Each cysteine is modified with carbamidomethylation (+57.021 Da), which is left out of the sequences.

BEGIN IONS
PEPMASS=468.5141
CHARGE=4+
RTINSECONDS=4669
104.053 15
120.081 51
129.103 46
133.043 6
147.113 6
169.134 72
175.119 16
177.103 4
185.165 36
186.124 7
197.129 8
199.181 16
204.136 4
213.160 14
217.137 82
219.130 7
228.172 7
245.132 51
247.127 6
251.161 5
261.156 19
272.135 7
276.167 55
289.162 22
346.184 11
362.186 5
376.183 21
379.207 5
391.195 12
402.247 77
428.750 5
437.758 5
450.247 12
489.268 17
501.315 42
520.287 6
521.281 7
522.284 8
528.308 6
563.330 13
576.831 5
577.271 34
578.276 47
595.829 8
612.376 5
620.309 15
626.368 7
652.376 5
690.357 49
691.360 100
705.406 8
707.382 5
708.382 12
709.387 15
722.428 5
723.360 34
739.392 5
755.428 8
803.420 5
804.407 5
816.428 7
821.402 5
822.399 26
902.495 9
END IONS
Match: VKVN(deam)GVDTKLPVMLDGGK 0.80; alternatively anything else 0.20
Measured neutral mass: 1870.027 Da
Fragment ions:
104.05 → immonium M
129.10 → y1-H2O
147.11 → y1
186.12 → y2-H2O
204.14 → y2
228.17 → b2
261.16 → y3
376.18 → y4
489.27 → y5
528.31 → b10²⁺
576.83 → b11²⁺
620.31 → y6
626.37 → b12²⁺
816.43 → y8

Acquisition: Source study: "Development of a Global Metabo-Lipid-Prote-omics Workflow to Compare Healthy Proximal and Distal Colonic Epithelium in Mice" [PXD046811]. Sample source (organism): Mus musculus. Sample details: genotype: wild type; health: healthy. Digestion: trypsin. Instrument and fragmentation method: Q Exactive HF-X, HCD.